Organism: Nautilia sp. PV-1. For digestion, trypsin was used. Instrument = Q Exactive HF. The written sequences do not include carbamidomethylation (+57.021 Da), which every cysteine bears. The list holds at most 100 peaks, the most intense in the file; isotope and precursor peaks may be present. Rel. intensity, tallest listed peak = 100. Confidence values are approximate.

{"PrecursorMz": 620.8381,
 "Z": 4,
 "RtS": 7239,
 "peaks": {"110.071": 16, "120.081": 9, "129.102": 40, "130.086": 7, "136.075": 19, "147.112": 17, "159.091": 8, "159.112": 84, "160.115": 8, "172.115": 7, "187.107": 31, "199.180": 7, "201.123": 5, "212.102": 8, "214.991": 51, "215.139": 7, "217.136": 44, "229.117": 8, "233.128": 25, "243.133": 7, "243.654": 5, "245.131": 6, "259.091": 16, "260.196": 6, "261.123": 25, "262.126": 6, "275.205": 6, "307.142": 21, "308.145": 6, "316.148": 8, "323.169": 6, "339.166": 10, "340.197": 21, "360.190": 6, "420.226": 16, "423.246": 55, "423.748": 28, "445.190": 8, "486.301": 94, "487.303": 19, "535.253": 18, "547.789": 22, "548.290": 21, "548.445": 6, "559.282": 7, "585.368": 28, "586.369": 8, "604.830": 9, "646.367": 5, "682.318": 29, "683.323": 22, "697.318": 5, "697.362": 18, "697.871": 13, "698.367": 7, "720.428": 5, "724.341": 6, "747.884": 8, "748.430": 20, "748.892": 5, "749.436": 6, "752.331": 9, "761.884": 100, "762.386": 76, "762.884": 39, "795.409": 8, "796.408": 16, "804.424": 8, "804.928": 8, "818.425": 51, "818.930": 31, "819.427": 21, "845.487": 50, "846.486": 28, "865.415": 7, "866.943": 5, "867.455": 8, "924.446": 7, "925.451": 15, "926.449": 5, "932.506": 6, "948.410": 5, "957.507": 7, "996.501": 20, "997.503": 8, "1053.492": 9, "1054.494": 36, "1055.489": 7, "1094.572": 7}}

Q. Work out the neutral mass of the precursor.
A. Mass (neutral) 2479.323 Da, computed as (m/z − 1.00728) × 4.

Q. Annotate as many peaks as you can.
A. y1 (147.112), y2 (275.205), y4 (486.301), y4 2+ (243.654), y5 (585.368), y6 (748.430), y7 (845.487), y7 2+ (423.246), b6 (559.282), b9 (957.507), b10 (1094.572), b10 2+ (547.789), b13 2+ (697.362), b14 2+ (761.884), b15 2+ (818.425), y1-H2O (129.102), y1-NH3 (130.086), b4-H2O (340.197), int PN (212.102), int EI-CO (215.139), int PY-CO (233.128), int EI (243.133), int EE (259.091), int PY (261.123), int PYV (360.190), immonium H (110.071), immonium Y (136.075), immonium W (159.091), int PY 13C (262.126), y7 2+ 13C (423.748), y4 13C (487.303), b10 2+ 13C (548.290), y5 13C (586.369), y6 13C (749.436), b14 2+ 13C (762.386), b14 2+ 13C2 (762.884), b15 2+ 13C (818.930), b15 2+ 13C2 (819.427), y7 13C (846.486)

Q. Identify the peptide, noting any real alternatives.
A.
* KSAANSVIWHIGEEIPYVPNKK - 99%
Probably mixed in: SVEEIFDICK/2 at m/z 620.30, with b2 (187.107), y2 (307.142), b3 (316.148), y3 (420.226), b4 (445.190), y4 (535.253), y5 (682.318), y6 (795.409), y7 (924.446), y8 (1053.492)